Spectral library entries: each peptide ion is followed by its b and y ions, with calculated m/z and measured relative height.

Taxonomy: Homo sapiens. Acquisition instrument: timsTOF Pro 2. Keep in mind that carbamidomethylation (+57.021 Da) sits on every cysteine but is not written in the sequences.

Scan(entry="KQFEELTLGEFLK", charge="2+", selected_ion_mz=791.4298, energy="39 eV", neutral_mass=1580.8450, mz_array=[260.197, 1178.630, 807.461, 1435.747, 407.265, 593.329, 775.398, 1325.699, 920.545, 706.413, 533.272, 1049.588, 989.530, 1175.594, 1322.663, 662.314], intensity_array=[1000, 927, 752, 752, 697, 688, 688, 679, 651, 587, 569, 477, 339, 330, 174, 92], ann=["y2", "y10", "y7", "b12", "y3", "y5", "b6", "y11", "y8", "y6", "b4", "y9", "b8", "b10", "b11", "b5"])

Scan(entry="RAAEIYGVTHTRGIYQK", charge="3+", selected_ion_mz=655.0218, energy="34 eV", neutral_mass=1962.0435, mz_array=[908.976, 768.420, 1002.548, 706.873, 860.462, 600.312, 764.441, 551.319, 552.301, 428.225, 961.510, 275.171, 763.415, 844.947, 541.309, 761.394, 711.878, 865.489, 704.373, 438.235, 1259.686, 1103.596, 678.363], intensity_array=[1000, 815, 732, 701, 694, 688, 656, 650, 611, 586, 522, 497, 465, 452, 420, 420, 388, 357, 331, 318, 146, 140, 83], ann=["b16++", "y13++", "y8", "b13++", "b8", "b11++", "y6", "y4", "y9++", "b4", "b9", "y2", "b14++", "b15++", "b5", "b7", "y12++", "y7", "b6", "y3", "y11", "y9", "b12++"])

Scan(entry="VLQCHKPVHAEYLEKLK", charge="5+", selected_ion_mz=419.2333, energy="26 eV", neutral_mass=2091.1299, mz_array=[481.766, 565.814, 993.562, 766.403, 388.292, 922.524, 517.334, 793.482, 630.419], intensity_array=[1000, 785, 741, 711, 600, 585, 400, 370, 237], ann=["b8++", "y9++", "y8", "b6", "y3", "y7", "y4", "y6", "y5"])

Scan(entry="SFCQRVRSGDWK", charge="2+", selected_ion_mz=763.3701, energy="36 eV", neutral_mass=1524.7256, mz_array=[847.442, 748.374, 778.366, 505.241, 448.219, 333.192, 592.273, 1078.521, 934.468, 1193.548, 679.298], intensity_array=[1000, 883, 613, 540, 431, 394, 380, 380, 307, 255, 161], ann=["y7", "y6", "b6", "y4", "y3", "y2", "y5", "b9", "b7", "b10", "b5"])